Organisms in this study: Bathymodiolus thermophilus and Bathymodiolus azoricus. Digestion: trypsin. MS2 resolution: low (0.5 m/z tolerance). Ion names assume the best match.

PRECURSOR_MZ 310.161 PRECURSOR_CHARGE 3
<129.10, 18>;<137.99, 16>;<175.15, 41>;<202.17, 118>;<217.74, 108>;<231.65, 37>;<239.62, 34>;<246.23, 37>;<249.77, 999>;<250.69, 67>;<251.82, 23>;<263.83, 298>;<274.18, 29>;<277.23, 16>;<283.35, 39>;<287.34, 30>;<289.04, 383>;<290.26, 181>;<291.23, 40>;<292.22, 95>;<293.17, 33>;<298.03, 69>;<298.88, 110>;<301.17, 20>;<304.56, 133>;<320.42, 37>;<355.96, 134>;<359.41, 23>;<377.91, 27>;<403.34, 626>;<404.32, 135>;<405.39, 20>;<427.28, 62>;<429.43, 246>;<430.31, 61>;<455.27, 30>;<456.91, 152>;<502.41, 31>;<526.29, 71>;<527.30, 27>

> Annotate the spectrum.
175.15 (y1) | 202.17 (y3++ or b2-NH3) | 263.83 (b5++) | 287.34 (y5++) | 290.26 (y2) | 304.56 (precursor-H2O+++) | 320.42 (b6++) | 355.96 (y6++) | 377.91 (b7++) | 403.34 (y3) | 404.32 (y3 13C) | 427.28 (b4) | 429.43 (y7++) | 502.41 (y4) | 526.29 (b5) | 527.30 (b5 13C)

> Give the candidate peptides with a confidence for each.
- AM(+15.99)HAVLDR (prob. 99%)

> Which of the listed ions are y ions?
y1, y2, y3, y4, y5, y6 and y7.

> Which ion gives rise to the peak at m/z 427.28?
You are looking at b4 at m/z 427.28, which corresponds to the first 4 residues (AMHA), charge 1+.